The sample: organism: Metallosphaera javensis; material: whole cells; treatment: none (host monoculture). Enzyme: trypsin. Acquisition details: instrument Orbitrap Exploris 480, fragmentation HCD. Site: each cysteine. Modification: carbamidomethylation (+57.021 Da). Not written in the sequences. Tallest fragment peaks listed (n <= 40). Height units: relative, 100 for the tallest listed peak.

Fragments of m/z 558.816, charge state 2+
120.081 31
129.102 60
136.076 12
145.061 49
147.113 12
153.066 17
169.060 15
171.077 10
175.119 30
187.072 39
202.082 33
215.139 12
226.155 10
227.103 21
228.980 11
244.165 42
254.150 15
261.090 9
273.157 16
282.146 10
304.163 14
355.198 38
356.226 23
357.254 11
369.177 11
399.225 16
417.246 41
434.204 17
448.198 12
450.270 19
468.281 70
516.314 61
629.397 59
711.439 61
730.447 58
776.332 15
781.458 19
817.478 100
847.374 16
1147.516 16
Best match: EGLSTIVLER
Assignment confidence: almost certain, 99%
Next best: n/a
Modified residues: none; Elemental formula: C48H85N13O17; Calculated monoisotopic mass: 1115.6186 Da; Matched intensity: 39%; Backbone bonds with an ion: 8 of 9
Fragment annotation:
169.060,b2-H2O
175.119,y1
187.072,b2
282.146,b3-H2O
304.163,y2
369.177,b4-H2O
417.246,y3
516.314,y4
629.397,y5
730.447,y6
817.478,y7